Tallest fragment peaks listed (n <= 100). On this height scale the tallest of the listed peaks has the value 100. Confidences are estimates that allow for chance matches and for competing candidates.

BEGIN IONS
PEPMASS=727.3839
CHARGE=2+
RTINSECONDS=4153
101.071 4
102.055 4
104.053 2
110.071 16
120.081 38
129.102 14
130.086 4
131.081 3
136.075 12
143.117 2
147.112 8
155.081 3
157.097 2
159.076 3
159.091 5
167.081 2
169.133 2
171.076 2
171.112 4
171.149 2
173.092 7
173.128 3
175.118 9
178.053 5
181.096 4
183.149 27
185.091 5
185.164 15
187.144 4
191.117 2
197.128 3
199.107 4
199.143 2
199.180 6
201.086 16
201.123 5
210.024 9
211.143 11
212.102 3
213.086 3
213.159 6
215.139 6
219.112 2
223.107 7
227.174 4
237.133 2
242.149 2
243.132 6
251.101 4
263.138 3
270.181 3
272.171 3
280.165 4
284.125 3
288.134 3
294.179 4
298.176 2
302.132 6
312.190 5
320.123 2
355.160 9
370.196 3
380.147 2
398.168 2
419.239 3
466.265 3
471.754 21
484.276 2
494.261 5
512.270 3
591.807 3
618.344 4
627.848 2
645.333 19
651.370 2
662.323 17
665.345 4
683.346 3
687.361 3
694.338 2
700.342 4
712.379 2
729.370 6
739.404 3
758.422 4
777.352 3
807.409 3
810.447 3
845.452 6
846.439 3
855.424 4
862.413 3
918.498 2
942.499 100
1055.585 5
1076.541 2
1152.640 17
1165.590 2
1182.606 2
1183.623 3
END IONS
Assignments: imm(E) at 102.06, imm(F) at 120.08, int. PS-28 at 157.10, int. PS-18 at 167.08, int. TP-28 at 171.11, a2 at 173.09, int. SL-28 at 173.13, y1 at 175.12, int. TP-18 at 181.10, int. PI-28 at 183.15, int. PS at 185.09, int. TP at 199.11, b2 at 201.09, int. SL at 201.12, int. PI at 211.14, y2 at 272.17, int. IPS-18 at 280.17, b3-18 at 284.13, int. TPI-18 at 294.18, int. IPS at 298.18, b3 at 302.13, int. TPI at 312.19, y3 at 419.24, y8(2+) at 471.75, a5 at 484.28, b5-18 at 494.26, b5 at 512.27, y11-18(2+) at 618.34, y5 at 645.33, y6 at 758.42, y7 at 845.45, y8 at 942.50, y9 at 1055.59, y10 at 1152.64, b11 at 1182.61
Match: AETPIPSLPEFPR
Probability correct: 0.99
Other possibilities: none in contention
PTMs: none; Calculated monoisotopic mass: 1452.7613 Da; Matched intensity: 56%; Backbone bonds with an ion: 10 of 12; Protein: Tensin-1 (TNS1, Q9HBL0); Residues: 811-823; Species: Homo sapiens; Neutral mass: 1452.753 Da; Order not shown by the fragments: A1-E2, P9-E10

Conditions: organism=Homo sapiens. Conditions of this sample: material: lung tissue; clinical group: adjacent non-malignant lung tissue; method: nanoLC-MS/MS, Q Exactive Plus, data-dependent, label-free. Fragmented using HCD.